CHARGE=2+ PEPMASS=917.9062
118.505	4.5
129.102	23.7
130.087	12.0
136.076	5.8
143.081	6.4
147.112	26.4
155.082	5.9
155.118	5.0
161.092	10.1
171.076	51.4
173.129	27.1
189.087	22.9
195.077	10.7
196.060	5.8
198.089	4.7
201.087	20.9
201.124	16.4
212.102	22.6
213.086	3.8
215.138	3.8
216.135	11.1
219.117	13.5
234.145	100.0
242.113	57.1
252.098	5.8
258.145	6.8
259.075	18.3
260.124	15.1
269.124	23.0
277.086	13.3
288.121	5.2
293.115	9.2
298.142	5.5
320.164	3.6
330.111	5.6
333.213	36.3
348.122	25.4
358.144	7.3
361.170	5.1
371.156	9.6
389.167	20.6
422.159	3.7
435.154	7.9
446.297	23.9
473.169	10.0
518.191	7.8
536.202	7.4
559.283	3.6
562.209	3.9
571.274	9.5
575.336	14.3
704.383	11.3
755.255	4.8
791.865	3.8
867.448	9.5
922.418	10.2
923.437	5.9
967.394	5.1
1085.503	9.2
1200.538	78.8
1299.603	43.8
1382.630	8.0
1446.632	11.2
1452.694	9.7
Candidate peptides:
1. TSAEM[+15.9949]VDW[+31.9898]YEELVSK (90%)
PTMs: oxidation on M5 and dioxidation on W8; Theoretical neutral mass: 1833.7979 Da; Precursor error: -0.0 ppm; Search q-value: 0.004
Peak identities:
mz,ion
147.112,y1
234.145,y2
333.213,y3
446.297,y4
575.336,y5
704.383,y6
867.448,y7
1085.503,y8
1200.538,y9
1299.603,y10
1446.632,y11
189.087,b2
260.124,b3
389.167,b4
536.202,b5
129.102,y1-H2O
130.087,y1-NH3
216.135,y2-H2O
171.076,b2-H2O
242.113,b3-H2O
371.156,b4-H2O
518.191,b5-H2O
571.274,b6-CH4SO
161.092,a2
361.170,a4
201.087,internal AE
259.075,internal EM[+15.9949]-H2O
277.086,internal EM[+15.9949]
288.121,internal SAE
293.115,internal YE
330.111,internal AEM[+15.9949]-H2O
348.122,internal AEM[+15.9949]
422.159,internal YEE
435.154,internal SAEM[+15.9949]
136.076,imm(Y)

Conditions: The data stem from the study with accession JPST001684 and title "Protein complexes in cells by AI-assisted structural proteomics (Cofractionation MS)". In terms of species, the sample is from Bacillus subtilis subsp. subtilis str. 168. Recorded for this sample: strain: 168. The protease here was trypsin. These spectra were measured on Q Exactive.